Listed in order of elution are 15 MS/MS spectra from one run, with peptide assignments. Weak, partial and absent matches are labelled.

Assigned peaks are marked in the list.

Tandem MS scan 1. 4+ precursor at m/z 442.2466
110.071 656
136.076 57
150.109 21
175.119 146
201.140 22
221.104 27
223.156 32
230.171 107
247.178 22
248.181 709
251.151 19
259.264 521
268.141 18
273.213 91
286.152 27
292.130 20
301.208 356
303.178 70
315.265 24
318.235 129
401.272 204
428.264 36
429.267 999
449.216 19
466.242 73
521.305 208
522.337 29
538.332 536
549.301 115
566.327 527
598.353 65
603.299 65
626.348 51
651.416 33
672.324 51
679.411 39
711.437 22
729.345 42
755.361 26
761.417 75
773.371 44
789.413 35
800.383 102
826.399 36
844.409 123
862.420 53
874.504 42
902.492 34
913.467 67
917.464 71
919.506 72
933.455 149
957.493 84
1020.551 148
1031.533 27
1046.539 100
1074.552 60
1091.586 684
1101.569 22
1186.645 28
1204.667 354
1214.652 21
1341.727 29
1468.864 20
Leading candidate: unassigned

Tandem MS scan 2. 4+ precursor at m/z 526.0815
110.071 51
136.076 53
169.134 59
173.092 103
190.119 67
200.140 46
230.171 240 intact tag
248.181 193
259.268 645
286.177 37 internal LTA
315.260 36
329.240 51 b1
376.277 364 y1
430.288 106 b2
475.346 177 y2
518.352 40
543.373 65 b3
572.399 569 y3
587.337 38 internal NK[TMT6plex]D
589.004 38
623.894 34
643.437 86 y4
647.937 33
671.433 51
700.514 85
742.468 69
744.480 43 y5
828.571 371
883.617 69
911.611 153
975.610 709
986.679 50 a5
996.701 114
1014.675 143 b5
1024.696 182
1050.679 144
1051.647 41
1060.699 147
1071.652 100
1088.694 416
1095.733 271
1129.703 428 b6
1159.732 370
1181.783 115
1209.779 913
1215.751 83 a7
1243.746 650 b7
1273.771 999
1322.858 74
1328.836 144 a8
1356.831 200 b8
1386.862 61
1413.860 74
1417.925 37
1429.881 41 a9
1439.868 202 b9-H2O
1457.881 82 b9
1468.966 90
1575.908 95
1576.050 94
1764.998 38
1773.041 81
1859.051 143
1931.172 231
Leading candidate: [TMT6plex]-VTLNK[TMT6plex]DNLTAPVK[TMT6plex] at M+1 99%
PTMs: a TMT 6/10/11-plex tag on the N-terminus, a TMT 6/10/11-plex tag on K5 and a TMT 6/10/11-plex tag on K13 | Elemental formula: C86[13C]12H169N20[15N]3O26 | Intensity explained: 33% | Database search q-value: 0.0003 | Protein's organism: Bacillus subtilis

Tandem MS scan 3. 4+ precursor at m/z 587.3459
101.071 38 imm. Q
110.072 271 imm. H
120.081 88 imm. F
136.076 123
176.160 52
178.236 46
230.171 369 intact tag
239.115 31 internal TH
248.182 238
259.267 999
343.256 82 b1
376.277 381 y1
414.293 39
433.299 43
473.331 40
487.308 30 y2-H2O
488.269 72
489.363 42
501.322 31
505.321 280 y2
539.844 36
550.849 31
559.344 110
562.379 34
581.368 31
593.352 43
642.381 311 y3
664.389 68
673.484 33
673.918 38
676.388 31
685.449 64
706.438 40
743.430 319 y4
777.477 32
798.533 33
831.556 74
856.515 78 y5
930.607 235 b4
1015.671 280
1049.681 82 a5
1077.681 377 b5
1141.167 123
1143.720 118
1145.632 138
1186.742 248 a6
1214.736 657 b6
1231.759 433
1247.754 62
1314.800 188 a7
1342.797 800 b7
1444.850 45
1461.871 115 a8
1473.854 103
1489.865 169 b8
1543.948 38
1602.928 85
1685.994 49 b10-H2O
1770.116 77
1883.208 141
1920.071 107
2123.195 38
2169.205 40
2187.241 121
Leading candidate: [TMT6plex]-LK[TMT6plex]TEFHQFITHEK[TMT6plex] at M+1 99%
PTMs: a TMT 6/10/11-plex tag on the N-terminus, a TMT 6/10/11-plex tag on K2 and a TMT 6/10/11-plex tag on K13 | Elemental formula: C101[13C]12H176N23[15N]3O27 | Intensity explained: 54% | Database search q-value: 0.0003 | Protein's organism: Bacillus subtilis

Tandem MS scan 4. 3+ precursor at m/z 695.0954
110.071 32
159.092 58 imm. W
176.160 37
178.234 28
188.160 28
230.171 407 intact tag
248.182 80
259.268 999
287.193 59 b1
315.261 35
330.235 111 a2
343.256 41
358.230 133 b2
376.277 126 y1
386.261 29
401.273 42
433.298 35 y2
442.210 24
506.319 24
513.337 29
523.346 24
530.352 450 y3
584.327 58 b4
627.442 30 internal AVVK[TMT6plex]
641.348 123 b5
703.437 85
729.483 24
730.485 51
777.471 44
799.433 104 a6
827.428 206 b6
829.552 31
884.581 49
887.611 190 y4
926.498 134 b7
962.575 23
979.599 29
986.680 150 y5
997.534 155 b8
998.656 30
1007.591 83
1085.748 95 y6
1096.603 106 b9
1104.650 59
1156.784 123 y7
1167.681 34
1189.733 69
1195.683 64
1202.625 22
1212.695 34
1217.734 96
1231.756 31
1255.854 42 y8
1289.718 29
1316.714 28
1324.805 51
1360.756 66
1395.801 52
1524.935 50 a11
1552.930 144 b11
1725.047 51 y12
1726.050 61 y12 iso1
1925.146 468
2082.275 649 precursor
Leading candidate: [TMT6plex]-GAPEGWVAVVK[TMT6plex]PGK[TMT6plex] at M+1 99%
PTMs: a TMT 6/10/11-plex tag on the N-terminus, a TMT 6/10/11-plex tag on K11 and a TMT 6/10/11-plex tag on K14 | Elemental formula: C89[13C]12H163N20[15N]3O23 | Intensity explained: 56% | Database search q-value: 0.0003 | Protein's organism: Bacillus subtilis

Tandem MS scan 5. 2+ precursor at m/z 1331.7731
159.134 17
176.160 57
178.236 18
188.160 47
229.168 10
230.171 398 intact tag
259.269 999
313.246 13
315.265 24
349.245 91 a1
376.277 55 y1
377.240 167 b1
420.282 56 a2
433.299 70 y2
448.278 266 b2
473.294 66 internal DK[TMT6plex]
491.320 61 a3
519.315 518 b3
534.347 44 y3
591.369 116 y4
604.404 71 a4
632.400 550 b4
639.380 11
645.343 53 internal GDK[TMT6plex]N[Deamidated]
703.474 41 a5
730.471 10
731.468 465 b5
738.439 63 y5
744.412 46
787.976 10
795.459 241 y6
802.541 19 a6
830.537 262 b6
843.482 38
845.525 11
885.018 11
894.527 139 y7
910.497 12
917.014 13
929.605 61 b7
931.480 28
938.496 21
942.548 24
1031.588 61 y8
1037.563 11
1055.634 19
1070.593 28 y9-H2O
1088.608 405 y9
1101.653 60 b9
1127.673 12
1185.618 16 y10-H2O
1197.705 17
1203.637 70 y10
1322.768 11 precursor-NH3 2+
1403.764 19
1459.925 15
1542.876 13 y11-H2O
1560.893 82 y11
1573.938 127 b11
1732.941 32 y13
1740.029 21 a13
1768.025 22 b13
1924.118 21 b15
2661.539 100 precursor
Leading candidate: [TMT6plex]-FAALVVVGDK[TMT6plex]N[Deamidated]GHVGFGTGK[TMT6plex] at M+1 90%
PTMs: a TMT 6/10/11-plex tag on the N-terminus, a TMT 6/10/11-plex tag on K10, deamidation on N11 and a TMT 6/10/11-plex tag on K20 | Elemental formula: C114[13C]12H200N27[15N]3O32 | Intensity explained: 77% | Protein's organism: Bacillus subtilis

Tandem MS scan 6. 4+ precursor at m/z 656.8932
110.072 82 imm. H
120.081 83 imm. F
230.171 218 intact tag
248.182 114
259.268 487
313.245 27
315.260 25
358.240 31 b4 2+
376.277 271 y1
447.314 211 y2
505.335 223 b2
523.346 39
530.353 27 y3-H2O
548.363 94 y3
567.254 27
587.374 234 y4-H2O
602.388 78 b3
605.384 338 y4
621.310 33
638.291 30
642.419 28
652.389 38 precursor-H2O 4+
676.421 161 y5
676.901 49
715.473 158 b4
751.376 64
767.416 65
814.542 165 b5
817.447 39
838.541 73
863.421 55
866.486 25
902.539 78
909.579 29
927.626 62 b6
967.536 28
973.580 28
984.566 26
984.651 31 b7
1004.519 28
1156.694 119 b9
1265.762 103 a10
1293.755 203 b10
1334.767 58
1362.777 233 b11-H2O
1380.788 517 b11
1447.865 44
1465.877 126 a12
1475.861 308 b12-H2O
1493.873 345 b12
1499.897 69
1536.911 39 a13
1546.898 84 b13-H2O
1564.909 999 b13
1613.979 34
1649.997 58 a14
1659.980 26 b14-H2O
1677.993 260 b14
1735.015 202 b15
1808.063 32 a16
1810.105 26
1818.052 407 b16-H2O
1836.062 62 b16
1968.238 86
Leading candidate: K[TMT6plex]FPLVLGGDHSIAIGTLAGTAK[TMT6plex] 99%
PTMs: a TMT 6/10/11-plex tag on K1 and a TMT 6/10/11-plex tag on K22 | Elemental formula: C115[13C]8H204N28[15N]2O32 | Error: -1.1 ppm | Intensity explained: 79% | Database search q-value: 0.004 | Protein's organism: Bacillus subtilis

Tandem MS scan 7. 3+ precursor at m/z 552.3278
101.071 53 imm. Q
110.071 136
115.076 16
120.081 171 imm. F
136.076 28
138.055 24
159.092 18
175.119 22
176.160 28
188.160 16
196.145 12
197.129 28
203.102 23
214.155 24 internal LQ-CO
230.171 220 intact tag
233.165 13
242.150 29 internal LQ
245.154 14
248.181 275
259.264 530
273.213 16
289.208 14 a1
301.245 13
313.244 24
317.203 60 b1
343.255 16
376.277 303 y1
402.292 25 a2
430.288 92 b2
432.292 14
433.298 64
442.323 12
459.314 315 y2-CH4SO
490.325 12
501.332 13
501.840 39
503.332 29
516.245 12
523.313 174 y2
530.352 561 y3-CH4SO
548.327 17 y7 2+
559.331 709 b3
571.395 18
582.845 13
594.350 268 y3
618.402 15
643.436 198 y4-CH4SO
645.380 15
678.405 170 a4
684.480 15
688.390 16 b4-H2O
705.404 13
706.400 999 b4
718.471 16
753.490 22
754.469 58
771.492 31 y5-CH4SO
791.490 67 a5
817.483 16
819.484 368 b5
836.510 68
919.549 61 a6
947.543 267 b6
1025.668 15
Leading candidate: [TMT6plex]-SLEFLQIAM[Oxidation]K[TMT6plex] at M+1 99%
PTMs: a TMT 6/10/11-plex tag on the N-terminus, oxidation on M9 and a TMT 6/10/11-plex tag on K10 | Elemental formula: C70[13C]8H130N14[15N]2O20S | Intensity explained: 75% | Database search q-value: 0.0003 | Protein's organism: Bacillus subtilis

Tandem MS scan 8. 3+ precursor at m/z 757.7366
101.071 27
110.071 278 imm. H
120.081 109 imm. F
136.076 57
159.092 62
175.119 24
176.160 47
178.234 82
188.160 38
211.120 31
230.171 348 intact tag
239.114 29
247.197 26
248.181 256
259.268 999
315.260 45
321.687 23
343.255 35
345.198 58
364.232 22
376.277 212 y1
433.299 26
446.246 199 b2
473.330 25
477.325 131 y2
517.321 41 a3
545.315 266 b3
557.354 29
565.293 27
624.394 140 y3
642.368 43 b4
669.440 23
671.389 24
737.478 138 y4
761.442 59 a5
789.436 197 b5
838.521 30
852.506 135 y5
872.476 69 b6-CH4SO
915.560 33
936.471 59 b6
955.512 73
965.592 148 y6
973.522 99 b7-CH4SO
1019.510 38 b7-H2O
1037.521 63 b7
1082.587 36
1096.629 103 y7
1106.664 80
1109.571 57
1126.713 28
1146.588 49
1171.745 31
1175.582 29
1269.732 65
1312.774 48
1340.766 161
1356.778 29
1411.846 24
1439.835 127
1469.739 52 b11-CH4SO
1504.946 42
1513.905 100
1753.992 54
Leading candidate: [TMT6plex]-TDVPFM[Oxidation]THMLDLFTK[TMT6plex] at M+1 99%
PTMs: a TMT 6/10/11-plex tag on the N-terminus, oxidation on M6 and a TMT 6/10/11-plex tag on K15 | Elemental formula: C98[13C]8H166N20[15N]2O28S2 | Intensity explained: 48% | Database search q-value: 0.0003 | Protein's organism: Bacillus subtilis

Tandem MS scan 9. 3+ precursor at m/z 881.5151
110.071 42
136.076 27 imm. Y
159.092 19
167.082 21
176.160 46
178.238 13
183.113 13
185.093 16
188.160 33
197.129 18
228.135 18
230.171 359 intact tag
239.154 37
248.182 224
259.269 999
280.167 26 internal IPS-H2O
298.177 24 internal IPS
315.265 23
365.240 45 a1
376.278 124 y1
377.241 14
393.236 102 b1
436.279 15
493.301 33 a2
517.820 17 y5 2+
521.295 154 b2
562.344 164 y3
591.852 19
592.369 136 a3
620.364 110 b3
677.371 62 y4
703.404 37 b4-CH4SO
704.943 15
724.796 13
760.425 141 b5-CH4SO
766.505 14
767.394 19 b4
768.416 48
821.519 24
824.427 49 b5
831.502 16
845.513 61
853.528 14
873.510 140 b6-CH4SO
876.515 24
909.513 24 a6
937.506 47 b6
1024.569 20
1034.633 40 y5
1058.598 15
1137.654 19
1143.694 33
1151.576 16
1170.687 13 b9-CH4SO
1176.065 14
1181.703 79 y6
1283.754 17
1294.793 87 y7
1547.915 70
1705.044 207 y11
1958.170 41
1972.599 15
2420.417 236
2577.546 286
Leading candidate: [TMT6plex]-YQVM[Oxidation]GIPSLLIFK[TMT6plex]N[Deamidated]GEK[TMT6plex] at M+1 90%
PTMs: a TMT 6/10/11-plex tag on the N-terminus, oxidation on M4, a TMT 6/10/11-plex tag on K13, deamidation on N14 and a TMT 6/10/11-plex tag on K17 | Elemental formula: C114[13C]12H204N23[15N]3O32S | Intensity explained: 47% | Protein's organism: Bacillus subtilis

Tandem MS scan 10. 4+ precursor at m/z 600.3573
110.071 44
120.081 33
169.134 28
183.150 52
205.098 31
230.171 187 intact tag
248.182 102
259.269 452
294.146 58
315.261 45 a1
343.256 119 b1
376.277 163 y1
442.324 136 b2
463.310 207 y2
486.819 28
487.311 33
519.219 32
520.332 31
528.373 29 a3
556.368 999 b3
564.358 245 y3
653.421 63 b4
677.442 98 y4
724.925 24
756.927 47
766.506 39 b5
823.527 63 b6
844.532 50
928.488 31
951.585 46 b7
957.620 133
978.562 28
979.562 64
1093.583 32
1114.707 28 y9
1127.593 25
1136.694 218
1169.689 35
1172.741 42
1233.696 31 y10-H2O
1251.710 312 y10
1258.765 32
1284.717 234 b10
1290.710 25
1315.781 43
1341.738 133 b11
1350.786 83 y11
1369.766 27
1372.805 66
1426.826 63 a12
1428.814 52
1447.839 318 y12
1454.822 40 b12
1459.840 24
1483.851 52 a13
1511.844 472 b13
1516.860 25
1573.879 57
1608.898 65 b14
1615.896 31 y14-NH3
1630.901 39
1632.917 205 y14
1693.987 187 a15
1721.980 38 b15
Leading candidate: [TMT6plex]-IVNPLGQPVDGLGPILTSK[TMT6plex] with a sodium ion in place of a proton (+21.982 Da); the site is not settled 90%
Protein's organism: Bacillus subtilis

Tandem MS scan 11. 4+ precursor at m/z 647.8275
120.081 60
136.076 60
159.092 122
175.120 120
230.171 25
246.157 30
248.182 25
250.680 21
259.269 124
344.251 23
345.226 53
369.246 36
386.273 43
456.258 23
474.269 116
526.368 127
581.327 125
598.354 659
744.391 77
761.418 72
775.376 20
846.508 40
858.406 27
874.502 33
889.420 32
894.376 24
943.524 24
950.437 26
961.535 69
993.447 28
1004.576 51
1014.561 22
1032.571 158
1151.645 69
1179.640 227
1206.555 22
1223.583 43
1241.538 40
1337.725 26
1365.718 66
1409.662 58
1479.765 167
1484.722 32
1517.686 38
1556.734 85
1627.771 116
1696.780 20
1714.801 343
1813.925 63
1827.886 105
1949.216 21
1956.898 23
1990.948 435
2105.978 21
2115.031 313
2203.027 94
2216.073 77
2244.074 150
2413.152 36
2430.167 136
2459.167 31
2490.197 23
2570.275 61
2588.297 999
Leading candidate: unidentified

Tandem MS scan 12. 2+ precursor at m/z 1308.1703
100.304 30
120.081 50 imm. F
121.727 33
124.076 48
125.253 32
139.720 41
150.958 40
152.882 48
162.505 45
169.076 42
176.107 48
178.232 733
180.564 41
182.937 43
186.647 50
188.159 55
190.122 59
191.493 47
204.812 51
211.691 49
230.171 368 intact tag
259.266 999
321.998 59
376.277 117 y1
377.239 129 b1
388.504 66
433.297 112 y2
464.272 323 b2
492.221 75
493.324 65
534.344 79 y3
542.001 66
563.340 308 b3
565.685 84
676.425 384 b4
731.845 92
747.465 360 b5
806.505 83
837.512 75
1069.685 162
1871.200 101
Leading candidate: [TMT6plex]-FSVLALGDSSYEFFC[Carbamidomethyl]QTGK[TMT6plex] at M+1 90%
PTMs: a TMT 6/10/11-plex tag on the N-terminus, carbamidomethylation on C15 and a TMT 6/10/11-plex tag on K19 | Elemental formula: C114[13C]8H182N24[15N]2O35S | Intensity explained: 39% | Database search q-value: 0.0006 | Protein's organism: Bacillus subtilis

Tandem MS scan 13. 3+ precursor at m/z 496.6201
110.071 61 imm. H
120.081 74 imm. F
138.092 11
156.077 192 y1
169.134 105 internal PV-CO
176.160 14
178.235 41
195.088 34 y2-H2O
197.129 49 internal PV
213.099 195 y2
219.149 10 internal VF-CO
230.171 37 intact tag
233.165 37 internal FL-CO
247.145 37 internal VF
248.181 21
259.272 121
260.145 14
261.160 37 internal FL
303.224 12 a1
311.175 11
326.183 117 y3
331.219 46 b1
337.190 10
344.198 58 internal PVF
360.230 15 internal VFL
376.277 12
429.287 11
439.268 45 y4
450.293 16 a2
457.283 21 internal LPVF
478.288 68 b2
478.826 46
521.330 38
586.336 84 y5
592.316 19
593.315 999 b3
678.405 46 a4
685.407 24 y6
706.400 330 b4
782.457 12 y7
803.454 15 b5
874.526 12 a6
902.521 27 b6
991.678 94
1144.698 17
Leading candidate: [TMT6plex]-TFDLPVFLLGH 99%
PTMs: a TMT 6/10/11-plex tag on the N-terminus | Elemental formula: C70[13C]4H111N14[15N]O17 | Error: -0.1 ppm | Intensity explained: 85% | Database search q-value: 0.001 | Protein's organism: Bacillus subtilis

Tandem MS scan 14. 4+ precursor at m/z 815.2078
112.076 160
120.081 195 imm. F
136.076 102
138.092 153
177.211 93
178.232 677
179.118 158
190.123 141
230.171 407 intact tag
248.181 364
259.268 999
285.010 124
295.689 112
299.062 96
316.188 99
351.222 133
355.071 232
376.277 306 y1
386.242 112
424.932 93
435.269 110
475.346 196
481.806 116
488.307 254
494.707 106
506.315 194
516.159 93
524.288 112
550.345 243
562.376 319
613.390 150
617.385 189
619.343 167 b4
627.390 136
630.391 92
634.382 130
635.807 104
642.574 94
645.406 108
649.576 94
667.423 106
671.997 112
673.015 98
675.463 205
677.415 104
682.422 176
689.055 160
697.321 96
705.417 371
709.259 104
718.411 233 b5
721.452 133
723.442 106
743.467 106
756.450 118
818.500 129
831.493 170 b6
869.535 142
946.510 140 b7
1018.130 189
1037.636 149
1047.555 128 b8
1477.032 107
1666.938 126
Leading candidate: [TMT6plex]-FGGQVLDTMSIENFISVK[TMT6plex]ATEGPK[TMT6plex] at M+2 80%

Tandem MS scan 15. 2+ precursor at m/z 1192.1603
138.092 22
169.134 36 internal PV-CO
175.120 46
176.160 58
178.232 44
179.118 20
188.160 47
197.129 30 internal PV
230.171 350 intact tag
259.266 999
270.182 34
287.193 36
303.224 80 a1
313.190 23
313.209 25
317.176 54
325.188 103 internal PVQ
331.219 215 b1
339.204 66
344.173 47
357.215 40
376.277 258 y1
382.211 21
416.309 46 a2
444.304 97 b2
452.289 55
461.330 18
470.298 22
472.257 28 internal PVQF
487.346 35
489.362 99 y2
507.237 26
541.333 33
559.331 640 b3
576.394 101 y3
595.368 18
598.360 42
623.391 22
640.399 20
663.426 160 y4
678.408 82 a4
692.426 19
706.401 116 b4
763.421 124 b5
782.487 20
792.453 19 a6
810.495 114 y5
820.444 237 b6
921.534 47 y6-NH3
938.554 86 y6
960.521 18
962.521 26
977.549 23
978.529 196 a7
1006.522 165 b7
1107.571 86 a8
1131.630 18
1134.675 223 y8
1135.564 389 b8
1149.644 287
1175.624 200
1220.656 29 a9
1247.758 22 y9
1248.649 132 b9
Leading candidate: [TMT6plex]-TIDFGGWELPVQFSSIK[TMT6plex] at M+1 99%
PTMs: a TMT 6/10/11-plex tag on the N-terminus and a TMT 6/10/11-plex tag on K17 | Elemental formula: C107[13C]8H174N22[15N]2O30 | Intensity explained: 63% | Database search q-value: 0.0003 | Protein's organism: Bacillus subtilis

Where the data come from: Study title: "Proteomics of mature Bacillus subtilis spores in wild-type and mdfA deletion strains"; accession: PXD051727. The analysed material came from Bacillus subtilis PY79. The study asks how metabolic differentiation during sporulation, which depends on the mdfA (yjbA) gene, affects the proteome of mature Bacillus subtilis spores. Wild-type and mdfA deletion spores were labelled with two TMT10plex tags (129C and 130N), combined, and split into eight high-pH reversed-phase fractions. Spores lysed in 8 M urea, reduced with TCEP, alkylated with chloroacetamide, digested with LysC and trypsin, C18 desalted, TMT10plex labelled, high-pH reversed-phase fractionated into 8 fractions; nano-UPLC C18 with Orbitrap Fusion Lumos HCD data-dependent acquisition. Sample conditions: strain: PY79; material: mature spores; extract: high pH reversed-phase peptide fraction; fraction: 7. Proteolysis was carried out with trypsin.